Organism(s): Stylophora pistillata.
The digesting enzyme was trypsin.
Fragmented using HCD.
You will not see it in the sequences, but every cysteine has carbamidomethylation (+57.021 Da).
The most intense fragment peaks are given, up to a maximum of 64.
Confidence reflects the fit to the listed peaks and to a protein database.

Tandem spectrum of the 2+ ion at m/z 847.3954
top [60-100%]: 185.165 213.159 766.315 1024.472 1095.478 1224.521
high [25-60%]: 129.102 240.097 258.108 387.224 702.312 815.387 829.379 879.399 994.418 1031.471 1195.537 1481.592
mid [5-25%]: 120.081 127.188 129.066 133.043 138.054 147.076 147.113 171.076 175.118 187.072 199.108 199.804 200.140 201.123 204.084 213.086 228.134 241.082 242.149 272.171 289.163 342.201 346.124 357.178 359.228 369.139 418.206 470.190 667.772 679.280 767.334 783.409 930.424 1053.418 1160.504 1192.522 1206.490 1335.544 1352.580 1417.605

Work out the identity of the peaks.
175.118 [y1] | 185.165 [a2] | 201.123 [int. IS] | 213.159 [b2] | 240.097 [int. EQ-H2O] | 258.108 [int. EQ] | 289.163 [y2] | 342.201 [b3] | 346.124 [int. ETD] | 357.178 [int. VEQ] | 418.206 [y3] | 679.280 [y5] | 702.312 [y6-CH4SO] | 766.315 [y6] | 815.387 [b7] | 879.399 [y7] | 930.424 [y8-CH4SO] | 994.418 [y8] | 1031.471 [y9-CH4SO] | 1095.478 [y9] | 1206.490 [y10-H2O] | 1224.521 [y10] | 1335.544 [y11-NH3] | 1352.580 [y11] | 1481.592 [y12]

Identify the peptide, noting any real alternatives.
  IVEQETDISNM(ox)ENR [highly likely]